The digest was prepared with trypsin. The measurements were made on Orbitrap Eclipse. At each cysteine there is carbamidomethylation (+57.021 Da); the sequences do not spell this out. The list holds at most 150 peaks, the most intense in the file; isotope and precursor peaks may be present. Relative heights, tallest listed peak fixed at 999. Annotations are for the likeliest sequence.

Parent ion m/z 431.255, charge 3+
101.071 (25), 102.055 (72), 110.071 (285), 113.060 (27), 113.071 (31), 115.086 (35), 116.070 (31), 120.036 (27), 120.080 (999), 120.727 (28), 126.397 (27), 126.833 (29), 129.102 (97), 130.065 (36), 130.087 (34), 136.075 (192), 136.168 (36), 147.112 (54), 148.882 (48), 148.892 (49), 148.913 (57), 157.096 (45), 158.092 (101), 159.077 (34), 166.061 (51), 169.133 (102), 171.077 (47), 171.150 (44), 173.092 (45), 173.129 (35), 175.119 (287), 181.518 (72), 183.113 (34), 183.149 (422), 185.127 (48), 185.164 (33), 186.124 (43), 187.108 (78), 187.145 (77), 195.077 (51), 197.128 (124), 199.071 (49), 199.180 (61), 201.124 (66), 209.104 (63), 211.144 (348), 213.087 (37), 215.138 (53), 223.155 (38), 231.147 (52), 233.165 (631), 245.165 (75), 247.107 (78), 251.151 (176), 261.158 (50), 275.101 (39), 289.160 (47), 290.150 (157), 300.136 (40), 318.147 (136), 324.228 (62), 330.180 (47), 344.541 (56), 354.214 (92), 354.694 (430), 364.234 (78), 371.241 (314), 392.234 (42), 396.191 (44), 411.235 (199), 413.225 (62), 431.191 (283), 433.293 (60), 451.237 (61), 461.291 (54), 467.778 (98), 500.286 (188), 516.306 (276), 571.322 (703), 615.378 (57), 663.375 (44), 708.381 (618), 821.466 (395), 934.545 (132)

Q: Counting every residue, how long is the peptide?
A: 11 residues long.

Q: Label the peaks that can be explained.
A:
102.055	E immonium
110.071	H immonium
120.080	F immonium
158.092	y1-NH3
169.133	PV-CO internal
175.119	y1
183.149	IP-CO internal
186.124	y3++
197.128	PV internal
209.104	HA internal
211.144	IP internal
223.155	LH-CO internal
233.165	a2
251.151	LH internal
261.158	b2
324.228	IPL internal
344.541	y9+++
354.214	y3-NH3
354.694	y6++
364.234	LLH internal
371.241	y3
411.235	y7++
461.291	PLLH internal
467.778	y8++
500.286	y4
516.306	y9++
571.322	y5
708.381	y6
821.466	y7
934.545	y8

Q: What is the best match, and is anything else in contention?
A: FIPLLHAEPVR
Confidence in the match: almost certain